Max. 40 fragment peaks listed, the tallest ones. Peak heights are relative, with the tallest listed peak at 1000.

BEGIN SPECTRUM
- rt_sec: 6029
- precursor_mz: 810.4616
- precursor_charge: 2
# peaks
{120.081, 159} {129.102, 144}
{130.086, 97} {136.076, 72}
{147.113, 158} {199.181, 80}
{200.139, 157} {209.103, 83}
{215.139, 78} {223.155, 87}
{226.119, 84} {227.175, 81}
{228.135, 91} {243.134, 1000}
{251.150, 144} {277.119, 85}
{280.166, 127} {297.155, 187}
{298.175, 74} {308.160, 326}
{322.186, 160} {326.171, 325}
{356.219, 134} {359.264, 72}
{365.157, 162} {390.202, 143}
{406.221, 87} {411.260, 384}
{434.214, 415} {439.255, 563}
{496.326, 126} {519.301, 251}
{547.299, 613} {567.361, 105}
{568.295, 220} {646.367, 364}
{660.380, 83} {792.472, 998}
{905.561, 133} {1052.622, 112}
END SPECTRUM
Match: (pyro)-QTILEFIPQAHIVK (very high, 99%)
Modifications: cyclisation to pyroglutamate on the N-terminus
Molecular formula: C77H122N18O20
Monoisotopic mass: 1618.9083 Da
Error: +0.2 ppm
Explained intensity: 69%
Bonds covered: 9 of 13
Organism: Priestia megaterium
Order taken from the database: Q1-I3, P8-Q9, I12-V13
Peak labels: 120.081 (imm. F); 129.102 (y1-H2O); 130.086 (y1-NH3); 147.113 (y1); 297.155 (int(PQA)); 298.175 (a3); 308.160 (b3-H2O); 322.186 (int(AHI)); 326.171 (b3); 356.219 (int(ILE)); 359.264 (y3); 390.202 (int(LEF)); 411.260 (a4); 434.214 (int(PQAH)); 439.255 (b4); 496.326 (y4); 547.299 (int(PQAHI)); 567.361 (y5); 568.295 (b5); 646.367 (int(PQAHIV)); 792.472 (y7); 905.561 (y8); 1052.622 (y9)

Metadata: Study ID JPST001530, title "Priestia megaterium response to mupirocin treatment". Sample: Priestia megaterium NBRC 15308 = ATCC 14581. Sample details: strain: NBRC 15308 (ATCC 14581). The digestion used trypsin. Spectra were acquired on Q Exactive.